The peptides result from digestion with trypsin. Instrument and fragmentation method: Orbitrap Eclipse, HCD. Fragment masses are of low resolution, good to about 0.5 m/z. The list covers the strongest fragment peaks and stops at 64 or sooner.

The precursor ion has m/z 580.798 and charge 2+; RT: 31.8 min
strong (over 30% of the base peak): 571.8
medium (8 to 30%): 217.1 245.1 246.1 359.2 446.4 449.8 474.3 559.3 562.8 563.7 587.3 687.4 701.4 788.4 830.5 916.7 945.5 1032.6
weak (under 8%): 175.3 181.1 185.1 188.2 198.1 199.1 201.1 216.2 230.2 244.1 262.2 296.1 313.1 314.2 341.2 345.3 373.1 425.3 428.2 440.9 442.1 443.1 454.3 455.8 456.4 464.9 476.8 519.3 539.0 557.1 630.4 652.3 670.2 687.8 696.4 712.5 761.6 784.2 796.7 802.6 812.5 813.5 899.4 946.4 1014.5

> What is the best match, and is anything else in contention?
{"DEQTGAITVAR": 0.99}

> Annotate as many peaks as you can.
y1 (175.3) | a2 (217.1) | b2 (245.1) | b3 (373.1) | y4 (446.4) | y9-H2O^2 (449.8) | b4-H2O (456.4) | b4 (474.3) | y5 (559.3) | precursor-H2O^2 (571.8) | y6 (630.4) | y7 (687.4) | y8 (788.4) | y9 (916.7)

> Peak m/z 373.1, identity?
m/z 373.1 = b3; the first 3 residues (DEQ), charge 1+.

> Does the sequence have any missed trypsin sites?
Missed sites: 0.

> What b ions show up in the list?
b2, b3 and b4.